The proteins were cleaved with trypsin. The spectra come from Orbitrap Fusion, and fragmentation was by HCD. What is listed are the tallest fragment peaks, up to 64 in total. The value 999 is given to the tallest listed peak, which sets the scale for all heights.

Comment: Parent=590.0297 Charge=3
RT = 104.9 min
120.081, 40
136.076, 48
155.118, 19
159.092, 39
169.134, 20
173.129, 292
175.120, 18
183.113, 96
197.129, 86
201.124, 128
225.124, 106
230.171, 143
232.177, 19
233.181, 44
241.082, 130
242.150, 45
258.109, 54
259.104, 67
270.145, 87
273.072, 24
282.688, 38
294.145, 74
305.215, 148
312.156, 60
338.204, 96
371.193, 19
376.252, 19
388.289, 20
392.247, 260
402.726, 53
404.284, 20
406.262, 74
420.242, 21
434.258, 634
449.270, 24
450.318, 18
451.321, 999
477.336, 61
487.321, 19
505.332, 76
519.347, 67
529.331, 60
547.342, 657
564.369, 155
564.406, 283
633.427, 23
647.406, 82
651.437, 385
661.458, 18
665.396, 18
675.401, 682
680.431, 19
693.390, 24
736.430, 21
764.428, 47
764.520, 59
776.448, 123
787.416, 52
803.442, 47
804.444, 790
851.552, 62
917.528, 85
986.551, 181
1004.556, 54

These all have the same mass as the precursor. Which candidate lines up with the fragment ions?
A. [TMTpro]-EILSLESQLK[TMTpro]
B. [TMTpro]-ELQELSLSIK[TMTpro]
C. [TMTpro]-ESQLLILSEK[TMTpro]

Answer: B
b and y ions matched: 4 for A, 11 for B and 2 for C.

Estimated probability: 0.99
Ion assignments: 451.321: y1; 804.444: b4; 675.401: b3; 547.342: b2; 434.258: b1; 651.437: y3; 173.129: internal-LS-CO; 564.406: y2; 986.551: b6-H2O; 305.215: cleaved tag; 201.124: internal-LS; 776.448: a4; 183.113: internal-LS-H2O; 917.528: b5; 647.406: a3; 406.262: a1; 519.347: a2; 851.552: y5; 529.331: b2-H2O; 764.520: y4; 258.109: internal-QE; 1004.556: b6; 787.416: b4-NH3; 242.150: internal-LQ; 633.427: y3-H2O; 371.193: internal-LQE